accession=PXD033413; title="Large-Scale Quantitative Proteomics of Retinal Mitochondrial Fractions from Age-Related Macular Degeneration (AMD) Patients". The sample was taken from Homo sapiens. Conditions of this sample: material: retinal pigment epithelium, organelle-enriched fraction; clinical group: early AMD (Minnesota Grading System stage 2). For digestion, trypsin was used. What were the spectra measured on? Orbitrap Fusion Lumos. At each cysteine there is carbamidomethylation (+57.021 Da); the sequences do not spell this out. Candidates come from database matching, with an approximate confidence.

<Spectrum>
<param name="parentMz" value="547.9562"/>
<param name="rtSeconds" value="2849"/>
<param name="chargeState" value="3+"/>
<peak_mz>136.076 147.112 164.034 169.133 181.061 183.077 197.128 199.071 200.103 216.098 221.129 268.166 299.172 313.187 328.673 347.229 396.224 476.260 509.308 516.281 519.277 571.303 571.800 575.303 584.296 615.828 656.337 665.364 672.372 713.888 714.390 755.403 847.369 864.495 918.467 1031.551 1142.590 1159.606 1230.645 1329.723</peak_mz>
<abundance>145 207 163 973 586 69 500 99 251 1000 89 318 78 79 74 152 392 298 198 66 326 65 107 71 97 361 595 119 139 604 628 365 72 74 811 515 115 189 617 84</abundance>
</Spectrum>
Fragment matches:
147.11  y1
347.23  y3
519.28  y5
656.34  y6
328.67  y6 2+
755.40  y7
918.47  y8
1031.55  y9
516.28  y9 2+
1159.61  y10
1230.65  y11
615.83  y11 2+
1329.72  y12
665.36  y12 2+
713.89  y13 2+
476.26  y13 3+
216.10  b2
1142.59  y10-NH3
571.30  y10-H2O 2+
571.80  y10-NH3 2+
199.07  b2-NH3
169.13  int PV-CO
197.13  int PV
200.10  int AQ
268.17  int PVA
299.17  int VAQ
313.19  int AQI
396.22  int QPVA
509.31  int PVAQI
672.37  int PVAQIY
136.08  immonium Y
714.39  y13 2+ iso1
Best hit: SQPVAQIYVHGDSLK 0.99
Mods: none
Monoisotopic mass: 1640.8522 Da
Precursor error: -3.3 ppm
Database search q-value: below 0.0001